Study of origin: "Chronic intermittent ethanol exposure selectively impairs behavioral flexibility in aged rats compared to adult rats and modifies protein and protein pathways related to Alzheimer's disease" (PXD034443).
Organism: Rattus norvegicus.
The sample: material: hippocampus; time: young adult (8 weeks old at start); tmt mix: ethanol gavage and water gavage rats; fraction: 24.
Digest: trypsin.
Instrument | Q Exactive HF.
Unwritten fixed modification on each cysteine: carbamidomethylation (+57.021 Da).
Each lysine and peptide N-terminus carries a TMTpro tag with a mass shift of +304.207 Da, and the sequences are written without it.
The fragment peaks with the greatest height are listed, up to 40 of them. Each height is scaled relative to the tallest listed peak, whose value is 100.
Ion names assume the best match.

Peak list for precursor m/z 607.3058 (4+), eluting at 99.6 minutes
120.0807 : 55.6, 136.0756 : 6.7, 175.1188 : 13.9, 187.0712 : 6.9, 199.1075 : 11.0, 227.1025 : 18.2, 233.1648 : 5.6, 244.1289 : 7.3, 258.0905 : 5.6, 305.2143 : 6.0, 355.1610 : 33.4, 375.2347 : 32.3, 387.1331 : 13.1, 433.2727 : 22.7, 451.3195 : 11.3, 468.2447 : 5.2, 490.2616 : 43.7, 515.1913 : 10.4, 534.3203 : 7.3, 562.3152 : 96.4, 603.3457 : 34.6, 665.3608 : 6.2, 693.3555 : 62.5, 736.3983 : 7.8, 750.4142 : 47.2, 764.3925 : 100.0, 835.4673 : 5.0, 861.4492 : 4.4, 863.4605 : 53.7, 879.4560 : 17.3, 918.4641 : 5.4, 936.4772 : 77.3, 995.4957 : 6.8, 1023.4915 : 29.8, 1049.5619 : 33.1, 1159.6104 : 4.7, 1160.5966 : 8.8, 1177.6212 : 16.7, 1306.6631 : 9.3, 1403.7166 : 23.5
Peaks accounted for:
- y(1), 175.1188
- y(3), 375.2347
- y(4), 490.2616
- y(5), 603.3457
- y(6), 750.4142
- y(7), 879.4560
- y(8), 936.4772
- y(9), 1049.5619
- y(10), 1177.6212
- y(11), 1306.6631
- y(12), 1403.7166
- b(1), 433.2727
- b(2), 562.3152
- b(3), 693.3555
- b(4), 764.3925
- b(5), 863.4605
- b(6), 1023.4915
- y(7)-H2O, 861.4492
- y(8)-H2O, 918.4641
- y(10)-H2O, 1159.6104
- y(10)-NH3, 1160.5966
- a(2), 534.3203
- a(3), 665.3608
- a(4), 736.3983
- a(5), 835.4673
- a(6), 995.4957
- int. GE, 187.0712
- int. PE-CO, 199.1075
- int. PE, 227.1025
- int. CP, 258.0905
- int. PEQ, 355.1610
- int. CPE, 387.1331
- int. PEQL, 468.2447
- int. CPEQ, 515.1913
- immonium F, 120.0807
- whole tag, 305.2143
Candidate sequences:
  QEMAVCPEQLGEFLDSLR [0.99]
Mods: only the fixed ones
Chemical formula: C98[13C]7H169N25[15N]2O34S2
Calculated mass: 2425.1942 Da
Mass error: -0.1 ppm
Share of listed intensity explained: 97%
Stretches of unproven order: S16-L17